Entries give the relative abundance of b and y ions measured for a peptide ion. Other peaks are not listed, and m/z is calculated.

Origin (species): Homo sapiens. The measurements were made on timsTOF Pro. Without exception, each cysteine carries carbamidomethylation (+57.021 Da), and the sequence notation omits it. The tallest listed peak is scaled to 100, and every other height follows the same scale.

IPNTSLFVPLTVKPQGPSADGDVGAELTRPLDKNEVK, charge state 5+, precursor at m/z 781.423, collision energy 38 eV
211.144=100 "b2"
325.187=39 "b3"
513.267=38 "b5"
617.362=37 "y5"
626.351=51 "b6"
656.883=31 "y11(2+)"
721.404=40 "y12(2+)"
732.389=25 "y6"
756.923=40 "y13(2+)"
773.419=96 "b7"
785.433=57 "y14(2+)"
834.968=65 "y15(2+)"
846.988=53 "b16(2+)"
872.488=66 "b8"
895.514=12 "b17(2+)"
920.992=50 "y17(2+)"
942.525=35 "y8"
969.540=31 "b9"
1014.024=56 "y19(2+)"
1032.062=38 "b20(2+)"
1060.573=44 "b21(2+)"
1098.627=37 "y9"
1106.066=29 "y21(2+)"
1118.086=34 "b22(2+)"
1134.577=18 "y22(2+)"
1183.672=46 "b11"
1199.674=39 "y10"
1247.133=65 "y24(2+)"
1668.928=77 "y15"

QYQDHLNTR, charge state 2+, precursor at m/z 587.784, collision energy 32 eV
276.167=59 "y2"
292.129=54 "b2"
390.210=43 "y3"
503.294=58 "y4"
640.353=80 "y5"
672.274=25 "b5"
755.379=100 "y6"
883.438=57 "y7"
1046.501=22 "y8"

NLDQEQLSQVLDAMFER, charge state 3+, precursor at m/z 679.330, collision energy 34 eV
343.161=100 "b3"
582.270=34 "y4"
653.308=59 "y5"
768.334=53 "y6"
841.405=40 "b7"
881.419=27 "y7"
961.470=59 "y16(2+)"
980.487=48 "y8"
1056.496=34 "b9"
1108.546=34 "y9"
1155.564=6 "b10"

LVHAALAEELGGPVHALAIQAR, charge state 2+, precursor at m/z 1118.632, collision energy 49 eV
350.219=81 "b3"
492.293=53 "b5"
558.336=100 "y5"
605.377=84 "b6"
671.420=46 "y6"
676.414=61 "b7"
805.457=43 "b8"
879.516=88 "y8"
934.499=96 "b9"
1047.583=42 "b10"
1075.637=10 "y10"
1132.659=57 "y11"
1161.626=8 "b12"
1189.680=39 "y12"
1302.764=23 "y13"
1631.886=47 "y16"

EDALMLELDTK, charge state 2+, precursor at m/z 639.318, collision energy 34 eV
245.077=19 "b2"
248.160=8 "y2"
316.114=40 "b3"
363.187=8 "y3"
429.198=12 "b4"
476.271=8 "y4"
560.238=7 "b5"
605.314=53 "y5"
673.323=4 "b6"
718.398=92 "y6"
802.365=4 "b7"
849.439=100 "y7"
962.523=10 "y8"
1033.560=7 "y9"
1148.587=9 "y10"

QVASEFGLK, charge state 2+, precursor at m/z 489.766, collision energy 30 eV
260.197=40 "y2"
299.171=26 "b3"
317.218=70 "y3"
386.203=97 "b4"
464.287=100 "y4"
593.329=44 "y5"
662.314=45 "b6"
680.361=68 "y6"
751.398=60 "y7"
850.467=78 "y8"